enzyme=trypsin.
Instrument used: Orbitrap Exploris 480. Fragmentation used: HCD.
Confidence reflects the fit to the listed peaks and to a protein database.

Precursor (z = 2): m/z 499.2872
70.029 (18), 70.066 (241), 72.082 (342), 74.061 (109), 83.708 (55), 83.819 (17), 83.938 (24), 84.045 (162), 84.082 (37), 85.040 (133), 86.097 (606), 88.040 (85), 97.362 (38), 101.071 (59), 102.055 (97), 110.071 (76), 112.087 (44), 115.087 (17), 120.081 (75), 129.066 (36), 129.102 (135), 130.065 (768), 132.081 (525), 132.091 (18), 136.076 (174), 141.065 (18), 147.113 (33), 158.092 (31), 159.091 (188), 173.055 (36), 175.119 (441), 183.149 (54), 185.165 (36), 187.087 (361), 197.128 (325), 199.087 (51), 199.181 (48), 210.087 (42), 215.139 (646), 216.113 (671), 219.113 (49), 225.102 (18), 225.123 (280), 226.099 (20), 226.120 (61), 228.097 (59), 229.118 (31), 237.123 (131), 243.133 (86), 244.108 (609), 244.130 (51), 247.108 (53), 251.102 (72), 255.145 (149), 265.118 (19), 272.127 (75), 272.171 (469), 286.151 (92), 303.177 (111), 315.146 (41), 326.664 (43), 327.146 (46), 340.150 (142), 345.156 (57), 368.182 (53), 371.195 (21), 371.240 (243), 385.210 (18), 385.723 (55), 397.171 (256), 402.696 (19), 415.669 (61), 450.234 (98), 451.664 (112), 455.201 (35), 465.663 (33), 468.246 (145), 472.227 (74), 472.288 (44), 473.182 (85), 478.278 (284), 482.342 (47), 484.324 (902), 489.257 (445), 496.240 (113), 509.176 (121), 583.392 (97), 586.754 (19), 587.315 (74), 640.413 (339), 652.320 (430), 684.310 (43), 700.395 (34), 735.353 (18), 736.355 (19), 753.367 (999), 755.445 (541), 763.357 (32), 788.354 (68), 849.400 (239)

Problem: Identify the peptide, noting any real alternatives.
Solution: ELDGVLVPR, confident

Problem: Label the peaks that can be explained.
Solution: imm P = 70.066, imm V = 72.082, imm E-H2O = 84.045, imm L/I = 86.097, imm D = 88.040, a1+ = 102.055, imm R-NH3 = 112.087, y1-NH3+ = 158.092, y1+ = 175.119, a2+ = 215.139, b2-H2O+ = 225.123, b2+ = 243.133, y2-NH3+ = 255.145, y2+ = 272.171, b3-H2O+ = 340.150, y3+ = 371.240, LDGV internal = 385.210, b4-H2O+ = 397.171, y4+ = 484.324, b5-H2O+ = 496.240, y5+ = 583.392, y6+ = 640.413, y7+ = 755.445
Looks chimeric with: GWTYWQR [z=2] - b2+ = 244.108, y2+ = 303.177, b3+ = 345.156, y3+ = 489.257, y4+ = 652.320, y5+ = 753.367